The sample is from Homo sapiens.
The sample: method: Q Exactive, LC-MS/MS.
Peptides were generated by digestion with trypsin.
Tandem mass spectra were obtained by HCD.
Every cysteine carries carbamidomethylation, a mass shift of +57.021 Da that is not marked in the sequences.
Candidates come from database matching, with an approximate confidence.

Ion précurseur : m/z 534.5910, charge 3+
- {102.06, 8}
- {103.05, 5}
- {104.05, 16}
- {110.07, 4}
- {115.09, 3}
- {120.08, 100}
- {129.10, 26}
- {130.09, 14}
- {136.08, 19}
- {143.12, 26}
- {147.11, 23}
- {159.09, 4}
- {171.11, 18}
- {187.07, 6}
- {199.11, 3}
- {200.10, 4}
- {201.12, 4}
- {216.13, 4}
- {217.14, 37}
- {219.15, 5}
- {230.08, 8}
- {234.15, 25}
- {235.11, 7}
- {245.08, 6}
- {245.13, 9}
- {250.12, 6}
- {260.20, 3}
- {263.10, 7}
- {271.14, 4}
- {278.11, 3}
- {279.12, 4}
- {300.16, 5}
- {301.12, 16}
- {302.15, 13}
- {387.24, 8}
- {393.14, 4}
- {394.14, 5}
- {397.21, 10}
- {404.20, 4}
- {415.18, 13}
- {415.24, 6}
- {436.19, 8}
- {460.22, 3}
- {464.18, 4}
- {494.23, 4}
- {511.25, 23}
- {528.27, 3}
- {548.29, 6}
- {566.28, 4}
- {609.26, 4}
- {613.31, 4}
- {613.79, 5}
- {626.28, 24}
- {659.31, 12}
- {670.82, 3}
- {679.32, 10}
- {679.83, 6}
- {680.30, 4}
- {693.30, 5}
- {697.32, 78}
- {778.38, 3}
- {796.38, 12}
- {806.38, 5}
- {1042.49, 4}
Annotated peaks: 102.06 is imm(E), 104.05 is imm(M), 120.08 is imm(F), 129.10 is y1-H2O, 130.09 is y1-NH3, 136.08 is imm(Y), 143.12 is int(IG-CO), 147.11 is y1, 171.11 is int(IG), 187.07 is int(AD), 199.11 is y3^2, 216.13 is y2-H2O, 217.14 is a2, 230.08 is int(DN), 234.15 is y2, 235.11 is int(DF-CO), 245.08 is int(ED), 245.13 is b2, 250.12 is int(NY-CO), 263.10 is int(DF), 278.11 is int(NY), 300.16 is int(GLE), 301.12 is int(ADN), 302.15 is b3, 387.24 is a4, 393.14 is int(DNY), 397.21 is y3, 415.18 is int(GLED), 415.24 is b4, 464.18 is int(ADNY), 494.23 is y4-NH3, 511.25 is y4, 609.26 is y5-NH3, 626.28 is y5, 659.31 is b6, 679.32 is y12^2, 697.32 is y6, 778.38 is y7-H2O, 796.38 is y7, 806.38 is b7
Interpretation: MIGLEDFVADNYSK
Certainty: secure
Mods: none
Precursor mass error: +4.3 ppm
Share of listed intensity explained: 86%
Bonds covered: 11 of 13
Organism: Homo sapiens
Neutral mass: 1600.751 Da